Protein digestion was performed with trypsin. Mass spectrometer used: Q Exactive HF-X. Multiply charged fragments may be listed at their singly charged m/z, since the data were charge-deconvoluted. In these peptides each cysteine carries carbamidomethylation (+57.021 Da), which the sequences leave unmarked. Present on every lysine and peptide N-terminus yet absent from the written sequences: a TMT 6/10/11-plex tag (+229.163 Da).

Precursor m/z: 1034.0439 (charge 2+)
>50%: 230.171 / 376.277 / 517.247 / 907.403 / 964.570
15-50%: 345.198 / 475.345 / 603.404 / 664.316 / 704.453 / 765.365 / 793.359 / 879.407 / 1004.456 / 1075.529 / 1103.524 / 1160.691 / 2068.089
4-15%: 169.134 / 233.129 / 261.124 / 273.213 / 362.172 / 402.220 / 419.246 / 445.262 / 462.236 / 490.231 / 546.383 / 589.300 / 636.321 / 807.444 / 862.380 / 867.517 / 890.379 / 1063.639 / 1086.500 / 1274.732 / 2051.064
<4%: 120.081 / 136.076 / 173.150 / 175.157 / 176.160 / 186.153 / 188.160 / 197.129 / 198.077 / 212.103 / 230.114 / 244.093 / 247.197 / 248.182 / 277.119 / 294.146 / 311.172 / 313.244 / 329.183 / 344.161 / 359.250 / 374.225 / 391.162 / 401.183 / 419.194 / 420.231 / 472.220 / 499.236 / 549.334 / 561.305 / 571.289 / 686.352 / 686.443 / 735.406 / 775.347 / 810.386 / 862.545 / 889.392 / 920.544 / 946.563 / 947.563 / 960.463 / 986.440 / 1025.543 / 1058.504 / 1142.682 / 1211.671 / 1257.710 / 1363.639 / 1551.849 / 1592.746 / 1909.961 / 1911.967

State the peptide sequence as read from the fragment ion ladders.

The precursor is at m/z 1034.0439, its charge is 2+, and its neutral mass is 2066.073 Da.

y-ion series, C-terminus onward, starting at 19.018 (water plus a proton):
y1 376.277: +357.259 = K(+229.16)
y2 475.345: +99.068 = V
y3 546.383: +71.038 = A
y4 603.404: +57.021 = G
y5 704.453: +101.049 = T
y6 867.517: +163.064 = Y
y7 964.570: +97.053 = P
y8 1063.639: +99.069 = V
y9 1160.691: +97.052 = P
y10 1274.732: +114.041 = N
From: last y ion; to: whole peptide (MH+); difference: 792.35 = residues left unassigned

b ions in order from the N-terminus, measured from a proton (1.007):
b1 345.198: +344.191 = D with the terminal +229.16
b2 402.220: +57.022 = G
b3 517.247: +115.027 = D
b4 664.316: +147.069 = F
b5 793.359: +129.043 = E
b6 907.403: +114.044 = N
b7 1004.456: +97.053 = P
b8 1103.524: +99.068 = V
b10 1363.639: +260.115 = perhaps L/I + M(+15.99), or P + Y (order unknown)
b? 1592.746: +229.107 = perhaps Q + T (order unknown)
Last b -> MH+ - H2O (whole peptide): 456.32 = perhaps K(+229.16) + V (order unknown)

Match: DGDFENPVPYTGAVK, calculated mass 2066.073 Da.

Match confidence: very high, 99%
Marked peaks: 120.081 (imm(F)); 136.076 (imm(Y)); 169.134 (PV-CO internal); 197.129 (PV internal); 212.103 (NP internal); 230.114 (TGA internal); 230.171 (whole tag); 233.129 (PY-CO internal); 244.093 (EN internal); 261.124 (PY internal); 277.119 (FE internal); 311.172 (NPV internal); 329.183 (TGAV internal); 344.161 (PYT-H2O internal); 345.198 (b1); 359.250 (y1-NH3); 362.172 (PYT internal); 374.225 (a2); 376.277 (y1); 391.162 (FEN internal); 402.220 (b2); 419.194 (PYTG internal); 475.345 (y2); 490.231 (PYTGA internal); 499.236 (b3-H2O); 517.247 (b3); 546.383 (y3); 589.300 (PYTGAV internal); 603.404 (y4); 636.321 (a4); 664.316 (b4); 686.443 (y5-H2O); 704.453 (y5); 765.365 (a5); 775.347 (b5-H2O); 793.359 (b5); 867.517 (y6); 879.407 (a6); 889.392 (b6-H2O); 890.379 (b6-NH3); 907.403 (b6); 946.563 (y7-H2O); 964.570 (y7); 986.440 (b7-H2O); 1004.456 (b7); 1025.543 (precursor-NH3^2); 1063.639 (y8); 1075.529 (a8); 1086.500 (b8-NH3); 1103.524 (b8); 1142.682 (y9-H2O); 1160.691 (y9); 1257.710 (y10-NH3); 1274.732 (y10); 1363.639 (b10); 1592.746 (b13)